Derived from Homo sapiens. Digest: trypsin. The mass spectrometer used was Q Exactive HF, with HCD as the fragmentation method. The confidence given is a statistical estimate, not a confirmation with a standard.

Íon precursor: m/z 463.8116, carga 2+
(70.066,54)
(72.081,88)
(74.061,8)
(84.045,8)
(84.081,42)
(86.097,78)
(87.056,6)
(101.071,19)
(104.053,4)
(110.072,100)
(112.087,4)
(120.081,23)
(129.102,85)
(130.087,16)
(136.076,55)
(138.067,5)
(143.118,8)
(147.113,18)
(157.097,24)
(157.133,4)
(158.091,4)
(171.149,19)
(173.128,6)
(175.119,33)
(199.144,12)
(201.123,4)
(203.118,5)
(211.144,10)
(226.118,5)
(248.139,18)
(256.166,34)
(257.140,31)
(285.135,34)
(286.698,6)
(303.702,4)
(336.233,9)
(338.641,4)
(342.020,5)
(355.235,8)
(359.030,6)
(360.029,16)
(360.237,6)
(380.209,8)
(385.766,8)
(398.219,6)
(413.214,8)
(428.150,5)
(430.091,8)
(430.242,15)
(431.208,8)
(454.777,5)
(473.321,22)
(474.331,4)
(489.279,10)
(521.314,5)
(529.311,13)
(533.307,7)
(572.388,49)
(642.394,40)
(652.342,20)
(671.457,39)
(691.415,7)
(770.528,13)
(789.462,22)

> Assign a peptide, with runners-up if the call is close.
GVVVVIK(cam)R, fairly confident

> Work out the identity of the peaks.
| m/z | ion |
|---|---|
| 72.081 | immonium V |
| 86.097 | immonium L/I |
| 112.087 | immonium R-17 |
| 129.102 | a2 |
| 157.097 | b2 |
| 158.091 | y1-17 |
| 171.149 | internal VV-28 |
| 175.119 | y1 |
| 199.144 | internal VV |
| 256.166 | b3 |
| 286.698 | y4^2 |
| 336.233 | y5^2 |
| 355.235 | b4 |
| 360.237 | y2 |
| 385.766 | y6^2 |
| 473.321 | y3 |
| 572.388 | y4 |
| 671.457 | y5 |
| 770.528 | y6 |

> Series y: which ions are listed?
y1, y2, y3, y4, y5 and y6.

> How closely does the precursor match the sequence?
Against the calculated m/z of 463.8109, the error is +1.5 ppm.

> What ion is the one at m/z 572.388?
At m/z 572.388 the ion is y4, which denotes the last 4 residues (VIKR), charge 1+.